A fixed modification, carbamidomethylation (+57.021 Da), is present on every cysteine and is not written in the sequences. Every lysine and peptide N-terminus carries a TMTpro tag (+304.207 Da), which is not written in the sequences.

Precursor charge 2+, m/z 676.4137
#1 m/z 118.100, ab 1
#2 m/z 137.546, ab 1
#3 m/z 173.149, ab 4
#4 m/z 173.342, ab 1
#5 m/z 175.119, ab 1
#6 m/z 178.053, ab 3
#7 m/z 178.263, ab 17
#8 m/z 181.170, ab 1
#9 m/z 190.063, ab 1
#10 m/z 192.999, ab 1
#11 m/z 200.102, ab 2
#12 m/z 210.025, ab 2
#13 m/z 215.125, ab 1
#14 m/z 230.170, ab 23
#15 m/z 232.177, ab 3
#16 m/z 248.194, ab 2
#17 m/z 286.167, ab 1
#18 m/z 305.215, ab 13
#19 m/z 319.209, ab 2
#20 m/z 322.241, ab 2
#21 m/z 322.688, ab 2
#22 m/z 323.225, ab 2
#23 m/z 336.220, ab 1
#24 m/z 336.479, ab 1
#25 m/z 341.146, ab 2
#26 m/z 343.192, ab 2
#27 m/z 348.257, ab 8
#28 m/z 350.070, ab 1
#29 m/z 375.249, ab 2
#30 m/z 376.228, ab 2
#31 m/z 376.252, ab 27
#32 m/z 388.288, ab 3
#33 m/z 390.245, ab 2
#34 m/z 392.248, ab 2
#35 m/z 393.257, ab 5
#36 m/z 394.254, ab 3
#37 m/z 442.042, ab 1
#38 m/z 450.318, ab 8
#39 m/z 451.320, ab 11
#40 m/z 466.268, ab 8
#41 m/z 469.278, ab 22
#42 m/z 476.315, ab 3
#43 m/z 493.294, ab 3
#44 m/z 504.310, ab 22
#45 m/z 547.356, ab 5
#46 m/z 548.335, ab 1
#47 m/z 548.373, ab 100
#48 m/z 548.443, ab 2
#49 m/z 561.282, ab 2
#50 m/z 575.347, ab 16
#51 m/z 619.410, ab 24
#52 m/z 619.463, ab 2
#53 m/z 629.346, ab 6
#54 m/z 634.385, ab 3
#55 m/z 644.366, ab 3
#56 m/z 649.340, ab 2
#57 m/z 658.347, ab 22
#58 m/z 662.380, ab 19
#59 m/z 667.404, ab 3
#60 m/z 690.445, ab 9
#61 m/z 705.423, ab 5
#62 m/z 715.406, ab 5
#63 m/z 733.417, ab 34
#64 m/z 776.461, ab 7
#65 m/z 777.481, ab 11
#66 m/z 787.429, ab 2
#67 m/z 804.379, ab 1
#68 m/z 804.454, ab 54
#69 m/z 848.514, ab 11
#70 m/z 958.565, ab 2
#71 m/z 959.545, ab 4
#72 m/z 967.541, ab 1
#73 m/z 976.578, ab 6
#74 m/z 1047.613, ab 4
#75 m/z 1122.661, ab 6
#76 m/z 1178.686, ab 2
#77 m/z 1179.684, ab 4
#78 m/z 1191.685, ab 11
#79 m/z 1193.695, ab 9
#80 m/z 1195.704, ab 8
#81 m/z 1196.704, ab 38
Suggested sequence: AQSAAAPK [uncertain, 60%]; AQASAPAK [outside chance, 10%]
Interpreted peaks for the leading candidate: 451.320 y1, 548.373 y2, 619.410 y3, 690.445 y4, 848.514 y6, 976.578 y7, 376.252 b1, 504.310 b2, 662.380 b4, 733.417 b5, 804.454 b6, 958.565 y7-H2O, 959.545 y7-NH3, 644.366 b4-H2O, 715.406 b5-H2O, 787.429 b6-NH3, 348.257 a1, 476.315 a2, 634.385 a4, 705.423 a5, 776.461 a6, 667.404 precursor-H2O^2+, 305.215 whole tag

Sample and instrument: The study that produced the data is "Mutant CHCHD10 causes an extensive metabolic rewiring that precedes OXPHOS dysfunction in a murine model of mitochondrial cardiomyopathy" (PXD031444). This one is from Mus musculus. Experimental condition: material: heart. For digestion, trypsin was used. MS instrument: Orbitrap Fusion Lumos | fragmentation: HCD.